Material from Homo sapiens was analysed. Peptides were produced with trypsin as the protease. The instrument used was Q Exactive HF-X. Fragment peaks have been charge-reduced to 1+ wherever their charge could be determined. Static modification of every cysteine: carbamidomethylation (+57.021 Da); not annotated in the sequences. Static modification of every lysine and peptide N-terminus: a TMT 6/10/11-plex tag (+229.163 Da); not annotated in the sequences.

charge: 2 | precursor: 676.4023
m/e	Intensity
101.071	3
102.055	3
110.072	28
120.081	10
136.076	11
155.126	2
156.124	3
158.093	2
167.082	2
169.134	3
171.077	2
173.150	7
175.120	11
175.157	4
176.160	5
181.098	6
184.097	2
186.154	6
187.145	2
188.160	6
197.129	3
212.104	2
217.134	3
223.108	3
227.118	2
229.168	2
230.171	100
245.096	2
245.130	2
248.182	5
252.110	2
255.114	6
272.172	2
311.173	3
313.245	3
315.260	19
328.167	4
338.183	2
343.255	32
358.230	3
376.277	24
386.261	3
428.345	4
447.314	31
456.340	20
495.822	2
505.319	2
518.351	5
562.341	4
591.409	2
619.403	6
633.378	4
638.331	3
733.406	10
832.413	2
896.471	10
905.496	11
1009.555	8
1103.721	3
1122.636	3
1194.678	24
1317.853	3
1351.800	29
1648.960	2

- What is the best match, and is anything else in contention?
  1. LLYGNDAK	0.99

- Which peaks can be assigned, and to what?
  - Imm-Y, 136.076
- tag ion, 230.171
- a1, 315.260
- b1, 343.255
- y1, 376.277
- a2, 428.345
- y2, 447.314
- b2, 456.340
- y3, 562.341
- a3, 591.409
- b3, 619.403
- y5, 733.406
- y6, 896.471
- b6, 905.496
- y7, 1009.555
- p, 1351.800

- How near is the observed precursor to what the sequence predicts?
  By calculation the m/z is 676.4029, which means an error of -0.9 ppm.

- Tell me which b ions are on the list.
  b1, b2, b3 and b6.